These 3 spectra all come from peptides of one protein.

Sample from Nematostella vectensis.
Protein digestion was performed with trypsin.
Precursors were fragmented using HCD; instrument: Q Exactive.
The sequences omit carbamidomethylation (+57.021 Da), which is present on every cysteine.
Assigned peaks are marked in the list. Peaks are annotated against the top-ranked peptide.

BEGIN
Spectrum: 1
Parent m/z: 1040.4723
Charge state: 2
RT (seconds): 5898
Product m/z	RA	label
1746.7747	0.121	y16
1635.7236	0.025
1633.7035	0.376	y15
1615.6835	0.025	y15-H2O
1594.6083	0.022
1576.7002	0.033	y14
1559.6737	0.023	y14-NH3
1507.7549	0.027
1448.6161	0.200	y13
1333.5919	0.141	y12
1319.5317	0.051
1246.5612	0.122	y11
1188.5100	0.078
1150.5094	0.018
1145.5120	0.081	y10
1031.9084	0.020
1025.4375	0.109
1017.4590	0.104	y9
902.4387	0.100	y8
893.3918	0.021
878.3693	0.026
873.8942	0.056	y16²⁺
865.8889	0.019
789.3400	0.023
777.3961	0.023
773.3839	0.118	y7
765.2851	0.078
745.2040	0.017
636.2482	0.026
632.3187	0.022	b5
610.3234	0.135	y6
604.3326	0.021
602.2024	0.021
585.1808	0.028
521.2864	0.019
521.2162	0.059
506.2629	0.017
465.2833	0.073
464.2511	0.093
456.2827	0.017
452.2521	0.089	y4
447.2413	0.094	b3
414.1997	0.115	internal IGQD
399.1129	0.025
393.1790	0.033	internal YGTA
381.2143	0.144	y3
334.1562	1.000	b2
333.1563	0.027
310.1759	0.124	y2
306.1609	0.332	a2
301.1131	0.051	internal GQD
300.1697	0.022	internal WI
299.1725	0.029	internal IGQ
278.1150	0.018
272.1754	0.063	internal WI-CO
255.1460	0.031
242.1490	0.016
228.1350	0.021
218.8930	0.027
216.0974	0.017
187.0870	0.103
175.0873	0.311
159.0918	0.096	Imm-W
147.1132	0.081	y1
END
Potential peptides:
- FWIGQDSTQDEYGTAAYK: confident, 99%

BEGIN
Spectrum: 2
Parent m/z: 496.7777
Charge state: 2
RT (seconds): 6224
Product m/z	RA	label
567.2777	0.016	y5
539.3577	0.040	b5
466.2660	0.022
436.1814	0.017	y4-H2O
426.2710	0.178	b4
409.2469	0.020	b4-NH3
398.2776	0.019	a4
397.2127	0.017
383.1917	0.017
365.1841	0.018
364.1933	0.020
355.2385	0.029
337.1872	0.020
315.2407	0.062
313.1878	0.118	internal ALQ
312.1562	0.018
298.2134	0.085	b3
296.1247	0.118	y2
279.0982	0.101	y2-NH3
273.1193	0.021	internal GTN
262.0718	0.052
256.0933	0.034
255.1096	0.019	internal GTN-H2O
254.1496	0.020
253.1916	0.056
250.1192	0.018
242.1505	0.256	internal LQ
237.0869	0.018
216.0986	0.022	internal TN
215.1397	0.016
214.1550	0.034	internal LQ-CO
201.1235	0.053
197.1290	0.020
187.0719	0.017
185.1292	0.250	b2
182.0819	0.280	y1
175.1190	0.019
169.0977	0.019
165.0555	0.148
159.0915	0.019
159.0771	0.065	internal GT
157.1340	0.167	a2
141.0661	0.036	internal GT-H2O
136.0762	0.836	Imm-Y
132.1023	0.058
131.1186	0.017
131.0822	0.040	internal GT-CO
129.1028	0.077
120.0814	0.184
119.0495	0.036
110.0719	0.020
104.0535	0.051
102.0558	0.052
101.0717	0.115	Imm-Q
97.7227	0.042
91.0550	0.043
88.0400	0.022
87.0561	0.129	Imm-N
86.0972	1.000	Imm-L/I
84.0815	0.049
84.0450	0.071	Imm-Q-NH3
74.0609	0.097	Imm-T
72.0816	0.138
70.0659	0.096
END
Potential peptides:
- LALQIGTNY: confident, 99%

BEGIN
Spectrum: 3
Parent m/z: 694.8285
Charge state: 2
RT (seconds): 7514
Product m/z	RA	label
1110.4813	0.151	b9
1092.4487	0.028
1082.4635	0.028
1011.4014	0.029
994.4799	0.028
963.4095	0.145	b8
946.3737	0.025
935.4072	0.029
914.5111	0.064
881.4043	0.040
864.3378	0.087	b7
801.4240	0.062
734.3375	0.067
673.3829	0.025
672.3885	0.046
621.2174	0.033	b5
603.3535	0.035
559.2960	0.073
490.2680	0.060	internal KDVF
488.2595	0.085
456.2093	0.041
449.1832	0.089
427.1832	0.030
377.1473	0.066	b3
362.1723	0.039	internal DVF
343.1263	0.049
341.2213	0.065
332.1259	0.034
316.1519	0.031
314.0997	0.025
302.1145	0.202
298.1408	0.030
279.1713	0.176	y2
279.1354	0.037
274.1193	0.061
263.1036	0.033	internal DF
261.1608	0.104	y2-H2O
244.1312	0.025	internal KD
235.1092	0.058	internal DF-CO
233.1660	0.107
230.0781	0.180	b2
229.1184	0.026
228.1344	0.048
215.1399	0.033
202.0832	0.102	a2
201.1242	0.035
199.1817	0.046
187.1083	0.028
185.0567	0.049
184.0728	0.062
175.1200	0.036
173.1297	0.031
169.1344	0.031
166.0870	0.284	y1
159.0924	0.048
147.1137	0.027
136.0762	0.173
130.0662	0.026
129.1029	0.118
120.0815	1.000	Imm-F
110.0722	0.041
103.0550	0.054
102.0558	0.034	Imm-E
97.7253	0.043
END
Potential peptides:
- NDFDEKDVFLF: confident, 99%

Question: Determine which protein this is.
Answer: Gelsolin-like domain-containing protein (NEMVEDRAFT_v1g177729, A7RGU9).

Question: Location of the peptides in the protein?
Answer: FWIGQDSTQDEYGTAAYK (95-112), NDFDEKDVFLF (299-309), LALQIGTNY (330-338).

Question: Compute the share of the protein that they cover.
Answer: Coverage by residue: 38 of 395 (10%).